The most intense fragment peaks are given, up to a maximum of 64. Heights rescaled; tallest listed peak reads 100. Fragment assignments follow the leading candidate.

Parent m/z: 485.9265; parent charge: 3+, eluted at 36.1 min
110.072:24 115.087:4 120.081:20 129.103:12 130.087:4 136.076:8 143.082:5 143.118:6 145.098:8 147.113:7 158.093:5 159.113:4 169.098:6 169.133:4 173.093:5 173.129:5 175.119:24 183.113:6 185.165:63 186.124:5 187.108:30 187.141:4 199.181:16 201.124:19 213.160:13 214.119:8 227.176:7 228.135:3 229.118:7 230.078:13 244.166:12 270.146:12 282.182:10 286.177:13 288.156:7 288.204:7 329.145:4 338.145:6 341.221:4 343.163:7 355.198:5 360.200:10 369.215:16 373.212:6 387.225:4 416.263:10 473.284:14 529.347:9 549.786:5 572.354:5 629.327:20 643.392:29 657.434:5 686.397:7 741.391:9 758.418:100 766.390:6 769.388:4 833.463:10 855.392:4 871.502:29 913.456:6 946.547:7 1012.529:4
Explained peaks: {"H immonium": 110.072, "F immonium": 120.081, "a2": 145.098, "y1-NH3": 158.093, "b2": 173.093, "y1": 175.119, "y3": 360.200, "y4": 473.284, "y5": 572.354, "y6": 686.397, "y7": 833.463, "y8": 946.547}
Proposed peptides:
* ATAEHLFNVINAR | 99%
Mods: none | Theoretical neutral mass: 1454.7630 Da | Error: -3.7 ppm | Explained intensity: 18% | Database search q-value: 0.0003 | Measured neutral mass: 1454.758 Da | Order not fixed by the main ion series: A1-T2, A3-H5, N11-A12

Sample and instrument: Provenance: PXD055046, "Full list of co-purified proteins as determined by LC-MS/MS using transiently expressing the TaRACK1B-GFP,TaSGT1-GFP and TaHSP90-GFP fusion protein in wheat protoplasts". The origin of the sample is Triticum aestivum. Proteins were digested with trypsin. Fragmentation: HCD.